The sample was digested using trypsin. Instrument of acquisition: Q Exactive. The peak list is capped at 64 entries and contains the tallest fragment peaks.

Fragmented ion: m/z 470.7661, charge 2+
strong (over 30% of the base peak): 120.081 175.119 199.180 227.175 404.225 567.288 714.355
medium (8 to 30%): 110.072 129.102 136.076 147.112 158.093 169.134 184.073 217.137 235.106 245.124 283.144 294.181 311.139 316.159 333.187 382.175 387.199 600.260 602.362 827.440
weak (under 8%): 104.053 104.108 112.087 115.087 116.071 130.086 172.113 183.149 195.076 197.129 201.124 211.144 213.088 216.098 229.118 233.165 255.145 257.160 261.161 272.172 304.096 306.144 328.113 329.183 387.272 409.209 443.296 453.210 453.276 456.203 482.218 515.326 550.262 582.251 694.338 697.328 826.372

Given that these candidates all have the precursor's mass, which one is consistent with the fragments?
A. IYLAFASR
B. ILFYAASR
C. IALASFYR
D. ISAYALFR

The answer is ILFYAASR, option B. Matched b and y ions per candidate: 3 for A, 7 for B, 2 for C and 3 for D.

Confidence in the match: 99%
What each peak is:
  112.087 R-NH3 immonium
  120.081 F immonium
  136.076 Y immonium
  158.093 y1-NH3
  175.119 y1
  199.180 a2
  227.175 b2
  233.165 internal LF-CO
  235.106 internal YA
  245.124 y2-NH3
  261.161 internal LF
  283.144 internal FY-CO
  306.144 internal YAA
  311.139 internal FY
  316.159 y3-NH3
  333.187 y3
  382.175 internal FYA
  387.199 y4-NH3
  404.225 y4
  453.210 internal FYAA
  550.262 y5-NH3
  567.288 y5
  697.328 y6-NH3
  714.355 y6
  827.440 y7